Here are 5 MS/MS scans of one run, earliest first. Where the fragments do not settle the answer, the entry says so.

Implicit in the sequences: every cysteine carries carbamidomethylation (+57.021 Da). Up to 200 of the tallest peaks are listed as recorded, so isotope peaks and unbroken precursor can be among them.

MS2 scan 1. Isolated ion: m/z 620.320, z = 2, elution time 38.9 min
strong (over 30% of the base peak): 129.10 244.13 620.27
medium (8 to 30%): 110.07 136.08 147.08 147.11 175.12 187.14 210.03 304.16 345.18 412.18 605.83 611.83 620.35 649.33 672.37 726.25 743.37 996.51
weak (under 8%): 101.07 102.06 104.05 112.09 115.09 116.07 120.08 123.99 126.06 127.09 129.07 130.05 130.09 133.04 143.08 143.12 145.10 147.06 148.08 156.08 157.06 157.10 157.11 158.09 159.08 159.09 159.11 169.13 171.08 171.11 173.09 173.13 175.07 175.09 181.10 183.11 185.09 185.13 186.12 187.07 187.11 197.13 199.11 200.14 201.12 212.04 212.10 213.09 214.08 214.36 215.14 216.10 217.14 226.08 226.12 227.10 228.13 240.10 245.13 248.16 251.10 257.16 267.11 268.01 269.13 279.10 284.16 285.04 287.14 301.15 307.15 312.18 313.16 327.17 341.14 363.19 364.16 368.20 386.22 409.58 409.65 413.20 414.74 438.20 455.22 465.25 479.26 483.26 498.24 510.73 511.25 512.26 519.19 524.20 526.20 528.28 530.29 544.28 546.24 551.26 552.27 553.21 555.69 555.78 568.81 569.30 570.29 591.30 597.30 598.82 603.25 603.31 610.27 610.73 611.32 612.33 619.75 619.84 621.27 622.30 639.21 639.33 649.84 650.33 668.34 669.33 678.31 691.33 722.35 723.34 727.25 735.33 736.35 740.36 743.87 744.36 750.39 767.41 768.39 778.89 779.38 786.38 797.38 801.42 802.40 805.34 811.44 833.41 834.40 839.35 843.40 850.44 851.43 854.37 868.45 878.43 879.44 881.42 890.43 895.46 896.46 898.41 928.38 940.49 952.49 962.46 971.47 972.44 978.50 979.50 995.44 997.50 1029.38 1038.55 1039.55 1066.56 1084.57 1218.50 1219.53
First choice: GAKPQDAVQTPQ, 99%
Calculated mass: 1238.6255 Da | Measured neutral mass: 1238.625 Da | Peptide ends: one end was not made by the enzyme
Marked peaks:
101.07  a2
129.07  b2
130.05  y1-NH3
147.08  y1
148.08  y1 13C
226.12  y2-H2O
227.10  y2-NH3
244.13  y2
245.13  y2 13C
257.16  b3
327.17  y3-H2O
341.14  PQD internal
345.18  y3
412.18  PQDA internal
455.22  y4-H2O
465.25  b5-NH3
511.25  PQDAV internal
512.26  PQDAV internal 13C
569.30  a6
597.30  b6
611.32  prec-H2O++
650.33  b7-H2O
668.34  b7
740.36  y7-H2O
750.39  b8-NH3
767.41  b8
878.43  b9-NH3
879.44  b9-NH3 13C
895.46  b9
896.46  b9 13C
978.50  b10-H2O
979.50  b10-H2O 13C
996.51  b10

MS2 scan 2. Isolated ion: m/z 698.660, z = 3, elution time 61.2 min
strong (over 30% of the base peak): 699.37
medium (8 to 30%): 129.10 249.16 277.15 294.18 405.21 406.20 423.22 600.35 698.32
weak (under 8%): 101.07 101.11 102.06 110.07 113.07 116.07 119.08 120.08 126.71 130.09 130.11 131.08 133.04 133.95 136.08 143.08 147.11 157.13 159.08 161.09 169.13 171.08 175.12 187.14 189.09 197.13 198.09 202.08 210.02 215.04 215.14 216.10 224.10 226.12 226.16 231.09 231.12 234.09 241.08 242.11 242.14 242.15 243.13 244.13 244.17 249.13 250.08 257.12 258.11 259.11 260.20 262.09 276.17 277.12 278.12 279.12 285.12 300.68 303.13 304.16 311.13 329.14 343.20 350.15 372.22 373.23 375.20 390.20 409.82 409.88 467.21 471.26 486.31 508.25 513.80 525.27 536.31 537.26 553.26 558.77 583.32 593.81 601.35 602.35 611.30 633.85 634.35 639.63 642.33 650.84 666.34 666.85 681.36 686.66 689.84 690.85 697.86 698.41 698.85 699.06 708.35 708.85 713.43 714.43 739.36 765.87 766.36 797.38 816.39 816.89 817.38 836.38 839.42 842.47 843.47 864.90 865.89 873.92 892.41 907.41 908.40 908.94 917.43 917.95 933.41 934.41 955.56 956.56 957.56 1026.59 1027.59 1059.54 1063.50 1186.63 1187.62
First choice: ASTTN(+0.98)TDDACTLEIPKAER, 60%; ASTTNTDDACTLEIPKAER picked at isotope +1, 25%
Measured neutral mass: 2092.958 Da
Marked peaks (top candidate):
101.11  K immonium
102.06  E immonium
131.08  a2
133.04  C(cam) immonium
159.08  b2
175.12  y1
242.11  b3-H2O
300.68  y5++
304.16  y2
375.20  y3
583.32  y5-NH3
600.35  y5
601.35  y5 13C
602.35  y5 13C2
713.43  y6
714.43  y6 13C
842.47  y7
843.47  y7 13C
955.56  y8
956.56  y8 13C
957.56  y8 13C2

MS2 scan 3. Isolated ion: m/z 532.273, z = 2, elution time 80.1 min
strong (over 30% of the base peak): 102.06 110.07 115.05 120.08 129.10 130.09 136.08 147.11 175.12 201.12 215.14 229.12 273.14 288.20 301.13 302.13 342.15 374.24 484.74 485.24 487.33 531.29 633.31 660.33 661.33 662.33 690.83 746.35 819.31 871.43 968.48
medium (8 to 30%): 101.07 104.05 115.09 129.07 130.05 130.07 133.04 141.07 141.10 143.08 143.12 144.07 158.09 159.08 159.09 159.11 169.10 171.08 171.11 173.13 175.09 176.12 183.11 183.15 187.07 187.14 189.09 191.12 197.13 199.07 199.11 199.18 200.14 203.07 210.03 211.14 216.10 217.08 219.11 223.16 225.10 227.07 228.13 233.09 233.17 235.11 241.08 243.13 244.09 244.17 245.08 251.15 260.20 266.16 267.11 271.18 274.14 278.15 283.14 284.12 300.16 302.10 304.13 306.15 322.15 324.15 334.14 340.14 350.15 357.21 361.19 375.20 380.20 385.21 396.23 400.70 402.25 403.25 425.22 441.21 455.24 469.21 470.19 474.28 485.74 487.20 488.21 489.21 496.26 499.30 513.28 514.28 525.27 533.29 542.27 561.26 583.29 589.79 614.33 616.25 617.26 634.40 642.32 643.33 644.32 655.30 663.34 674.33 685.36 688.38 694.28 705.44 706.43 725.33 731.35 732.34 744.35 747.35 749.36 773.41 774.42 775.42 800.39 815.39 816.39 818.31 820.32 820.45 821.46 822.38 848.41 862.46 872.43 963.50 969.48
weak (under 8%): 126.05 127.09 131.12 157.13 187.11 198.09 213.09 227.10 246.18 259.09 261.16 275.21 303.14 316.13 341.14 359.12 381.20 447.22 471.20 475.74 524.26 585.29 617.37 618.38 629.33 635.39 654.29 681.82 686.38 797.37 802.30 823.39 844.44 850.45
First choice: GGEDAFINIK, 90%
Calculated mass: 1062.5346 Da | Measured neutral mass: 1062.531 Da | Peptide ends: one end was not made by the enzyme
Marked peaks:
102.06  E immonium
115.05  b2
120.08  F immonium
129.10  y1-H2O
130.09  y1-NH3
147.11  y1
216.10  a3
244.09  b3
260.20  y2
357.21  y3-NH3
359.12  b4
374.24  y3
487.33  y4
617.37  y5-NH3
634.40  y5
705.44  y6
706.43  y6 13C
820.45  y7
821.46  y7 13C

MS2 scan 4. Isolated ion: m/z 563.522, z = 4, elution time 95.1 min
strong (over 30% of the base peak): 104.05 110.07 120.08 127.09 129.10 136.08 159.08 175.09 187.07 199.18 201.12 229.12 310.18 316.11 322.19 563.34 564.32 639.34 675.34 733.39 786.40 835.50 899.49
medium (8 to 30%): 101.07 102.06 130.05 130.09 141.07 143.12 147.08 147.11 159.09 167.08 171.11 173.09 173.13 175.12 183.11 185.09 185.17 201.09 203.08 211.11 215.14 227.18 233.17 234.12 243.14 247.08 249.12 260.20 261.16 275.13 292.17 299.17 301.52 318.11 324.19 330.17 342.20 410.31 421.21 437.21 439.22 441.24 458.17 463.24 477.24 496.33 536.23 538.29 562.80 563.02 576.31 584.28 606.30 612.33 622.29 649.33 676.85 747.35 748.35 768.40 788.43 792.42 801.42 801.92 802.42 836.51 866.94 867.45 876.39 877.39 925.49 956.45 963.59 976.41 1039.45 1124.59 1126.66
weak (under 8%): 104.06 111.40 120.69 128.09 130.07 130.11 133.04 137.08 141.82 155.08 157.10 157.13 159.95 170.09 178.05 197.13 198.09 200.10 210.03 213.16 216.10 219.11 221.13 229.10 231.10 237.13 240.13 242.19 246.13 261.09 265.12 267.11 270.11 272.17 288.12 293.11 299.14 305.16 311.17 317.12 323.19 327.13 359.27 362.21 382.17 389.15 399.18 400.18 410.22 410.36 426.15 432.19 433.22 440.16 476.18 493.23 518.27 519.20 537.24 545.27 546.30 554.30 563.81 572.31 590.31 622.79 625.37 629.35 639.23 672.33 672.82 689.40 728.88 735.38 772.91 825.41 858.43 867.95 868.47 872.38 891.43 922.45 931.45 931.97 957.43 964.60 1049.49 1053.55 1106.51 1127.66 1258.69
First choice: AMEADMGGTEMYKPLEHVLK picked at isotope +1, 90%
Calculated mass: 2249.0530 Da | Measured neutral mass: 2250.059 Da (M+1 peak)
Marked peaks:
102.06  E immonium
104.05  M immonium
110.07  H immonium
129.10  y1-H2O
130.09  y1-NH3
136.08  Y immonium
137.08  Y immonium 13C
147.11  y1
175.09  a2
203.08  b2
242.19  y2-H2O
260.20  y2
359.27  y3
496.33  y4
625.37  y5
629.35  y10++
772.91  y13++
792.42  y14-H2O++
801.42  y14++
801.92  y14++ 13C
802.42  y14++ 13C2
835.50  y7
836.51  y7 13C
858.43  y15-NH3++
866.94  y15++
963.59  y8
964.60  y8 13C
1126.66  y9
1127.66  y9 13C

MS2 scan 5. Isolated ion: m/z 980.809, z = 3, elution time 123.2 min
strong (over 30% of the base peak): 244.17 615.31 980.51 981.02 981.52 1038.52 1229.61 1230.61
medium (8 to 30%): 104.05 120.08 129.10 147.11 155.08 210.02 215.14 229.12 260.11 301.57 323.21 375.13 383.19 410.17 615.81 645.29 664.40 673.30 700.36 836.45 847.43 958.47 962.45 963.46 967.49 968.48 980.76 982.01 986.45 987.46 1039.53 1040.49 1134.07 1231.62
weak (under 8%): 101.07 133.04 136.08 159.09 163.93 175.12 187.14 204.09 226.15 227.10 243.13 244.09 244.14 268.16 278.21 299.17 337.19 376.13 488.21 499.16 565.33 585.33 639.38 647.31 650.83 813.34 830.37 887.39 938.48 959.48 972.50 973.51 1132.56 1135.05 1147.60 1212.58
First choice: MQDLGQPPKEIVGDMAPGLDFDANGVPK picked at isotope +1, 85%
Calculated mass: 2938.4205 Da | Measured neutral mass: 2939.405 Da (M+1 peak)
Marked peaks:
101.07  Q immonium
104.05  M immonium
120.08  F immonium
129.10  y1-H2O
147.11  y1
155.08  PG internal
215.14  EI-CO internal
226.15  y2-H2O
229.12  DL internal
243.13  EI internal
244.09  QD internal
244.17  y2
260.11  b2
268.16  PGL internal
299.17  LGQ internal
323.21  PPK internal
375.13  b3
376.13  b3 13C
383.19  PGLD internal
488.21  b4
565.33  PPKEI internal
585.33  y6
615.31  y12++
615.81  y12++ 13C
645.29  PGLDFD internal
650.83  y13++
664.40  PPKEIV internal
673.30  b6
700.36  y7
847.43  y8
962.45  y9
963.46  y9 13C
1132.56  y11
1134.07  y22++
1212.58  y12-NH3
1229.61  y12
1230.61  y12 13C
1231.62  y12 13C2

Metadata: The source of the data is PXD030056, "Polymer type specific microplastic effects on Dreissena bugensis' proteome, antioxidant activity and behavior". The sample analysed here came from Dreissena rostriformis bugensis. Conditions of this sample: material: digestive gland. Peptides were generated by digestion with trypsin. Which instrument? Q Exactive HF-X.